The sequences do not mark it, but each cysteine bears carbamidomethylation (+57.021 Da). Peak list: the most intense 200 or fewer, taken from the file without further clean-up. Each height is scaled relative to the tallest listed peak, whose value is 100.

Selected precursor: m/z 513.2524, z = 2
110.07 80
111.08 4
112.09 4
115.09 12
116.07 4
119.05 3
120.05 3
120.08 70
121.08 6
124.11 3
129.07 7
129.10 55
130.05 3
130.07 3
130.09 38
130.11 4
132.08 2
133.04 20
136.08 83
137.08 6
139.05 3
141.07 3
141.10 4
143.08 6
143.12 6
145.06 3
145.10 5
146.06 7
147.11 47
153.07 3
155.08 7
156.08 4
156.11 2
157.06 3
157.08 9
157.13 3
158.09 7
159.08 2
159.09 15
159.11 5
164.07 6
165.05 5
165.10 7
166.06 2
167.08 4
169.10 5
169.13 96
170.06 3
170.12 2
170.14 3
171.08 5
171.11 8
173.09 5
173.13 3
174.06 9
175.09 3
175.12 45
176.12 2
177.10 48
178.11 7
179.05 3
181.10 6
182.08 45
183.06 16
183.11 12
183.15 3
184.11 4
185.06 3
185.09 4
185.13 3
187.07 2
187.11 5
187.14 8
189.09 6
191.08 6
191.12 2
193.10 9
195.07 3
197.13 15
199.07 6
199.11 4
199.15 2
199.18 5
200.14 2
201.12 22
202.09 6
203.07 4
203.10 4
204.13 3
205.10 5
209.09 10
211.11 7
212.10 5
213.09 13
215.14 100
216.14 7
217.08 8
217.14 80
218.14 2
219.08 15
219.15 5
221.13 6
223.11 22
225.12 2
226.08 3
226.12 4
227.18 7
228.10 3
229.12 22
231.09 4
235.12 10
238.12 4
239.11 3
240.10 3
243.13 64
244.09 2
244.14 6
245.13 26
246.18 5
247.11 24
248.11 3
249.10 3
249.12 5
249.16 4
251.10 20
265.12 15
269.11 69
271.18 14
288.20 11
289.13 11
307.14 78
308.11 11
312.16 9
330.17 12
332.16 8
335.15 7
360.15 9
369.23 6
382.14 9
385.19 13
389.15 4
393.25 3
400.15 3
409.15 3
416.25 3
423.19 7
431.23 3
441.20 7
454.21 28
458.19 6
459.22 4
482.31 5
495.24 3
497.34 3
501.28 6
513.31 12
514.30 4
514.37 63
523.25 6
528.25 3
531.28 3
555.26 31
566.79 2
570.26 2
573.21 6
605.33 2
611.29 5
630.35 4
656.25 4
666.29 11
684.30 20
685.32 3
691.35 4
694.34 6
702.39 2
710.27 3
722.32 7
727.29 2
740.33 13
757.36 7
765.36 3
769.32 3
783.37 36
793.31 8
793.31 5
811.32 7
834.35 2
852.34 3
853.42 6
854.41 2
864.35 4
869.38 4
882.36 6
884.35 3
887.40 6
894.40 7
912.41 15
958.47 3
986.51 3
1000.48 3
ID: IEVETFCK - 0.99
Calculated mass: 1024.4899 Da | Intensity explained: 30% | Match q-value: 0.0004 | Measured neutral mass: 1024.490 Da
Assignments:
147.11,y1
307.14,y2
454.21,y3
555.26,y4
684.30,y5
783.37,y6
912.41,y7
243.13,b2
129.10,y1-H2O
130.09,y1-NH3
289.13,y2-H2O
666.29,y5-H2O
765.36,y6-H2O
894.40,y7-H2O
225.12,b2-H2O
215.14,a2
312.16,internal-VET-H2O
330.17,internal-VET
409.15,internal-TFC
120.08,immonium F
133.04,immonium C(cam)
121.08,immonium F iso1
216.14,a2 iso1
244.14,b2 iso1

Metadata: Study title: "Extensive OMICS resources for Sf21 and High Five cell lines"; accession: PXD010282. Organisms in this study: Spodoptera frugiperda and Trichoplusia ni. Recorded for this sample: strain: Sf21; material: cells; extract: tryptic peptides, high pH reversed-phase prefractionated; method: MaxQuant Andromeda peak list, HCD FTMS. The protease here was trypsin. Multiply charged fragments may be listed at their singly charged m/z, since the data were charge-deconvoluted.